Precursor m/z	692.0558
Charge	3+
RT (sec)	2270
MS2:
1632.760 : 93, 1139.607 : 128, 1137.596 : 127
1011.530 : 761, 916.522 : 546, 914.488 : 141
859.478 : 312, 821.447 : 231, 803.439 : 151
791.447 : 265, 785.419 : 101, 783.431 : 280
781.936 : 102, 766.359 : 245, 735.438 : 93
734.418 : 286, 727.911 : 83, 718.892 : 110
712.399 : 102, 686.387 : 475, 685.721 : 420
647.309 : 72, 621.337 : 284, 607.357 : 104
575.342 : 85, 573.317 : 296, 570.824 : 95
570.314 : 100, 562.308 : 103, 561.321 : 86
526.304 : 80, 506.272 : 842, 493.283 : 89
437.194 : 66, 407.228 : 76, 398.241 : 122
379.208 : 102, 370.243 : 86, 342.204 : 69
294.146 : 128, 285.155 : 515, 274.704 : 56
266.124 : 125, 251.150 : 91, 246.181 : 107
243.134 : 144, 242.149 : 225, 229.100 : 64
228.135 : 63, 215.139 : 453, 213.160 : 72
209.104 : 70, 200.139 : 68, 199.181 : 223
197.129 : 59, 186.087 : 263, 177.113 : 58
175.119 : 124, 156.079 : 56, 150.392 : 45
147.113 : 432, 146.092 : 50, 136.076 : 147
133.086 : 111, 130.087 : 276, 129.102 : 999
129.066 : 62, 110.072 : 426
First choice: EIIHQLSIKPMAHSELVK as its M+1 isotope
P(correct): 0.90
Chemical formula: C93H157N25O26S | Theoretical neutral mass: 2072.1452 Da | Share of listed intensity explained: 67% | Protein: E3 ubiquitin-protein ligase UBR2 (UBR2, Q8IWV8) | Taxon: Homo sapiens | Order not fixed by the main ion series: E1-I2, S14-L16
Peak labels: 147.113 is y1 | 246.181 is y2 | 575.342 is y5 | 712.399 is y6 | 783.431 is y7 | 914.488 is y8 | 1011.530 is y9 | 506.272 is y9^2 | 1139.607 is y10 | 570.314 is y10^2 | 859.478 is y15^2 | 573.317 is y15^3 | 243.134 is b2 | 493.283 is b4 | 621.337 is b5 | 734.418 is b6 | 821.447 is b7 | 129.102 is y1-18 | 130.087 is y1-17 | 561.321 is y10-18^2 | 781.936 is y14-18^2 | 803.439 is b7-18 | 916.522 is b8-18 | 215.139 is a2 | 685.721 is precursor-18^3 | 209.104 is int(AH) | 213.160 is int(LV) | 229.100 is int(PM) | 242.149 is int(QL) | 251.150 is int(IH) | 266.124 is int(HQ) | 342.204 is int(ELV) | 379.208 is int(IHQ) | 437.194 is int(PMAH) | 110.072 is imm(H)

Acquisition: Organism: Homo sapiens. Proteolytic enzyme: trypsin. Dissociation method: HCD.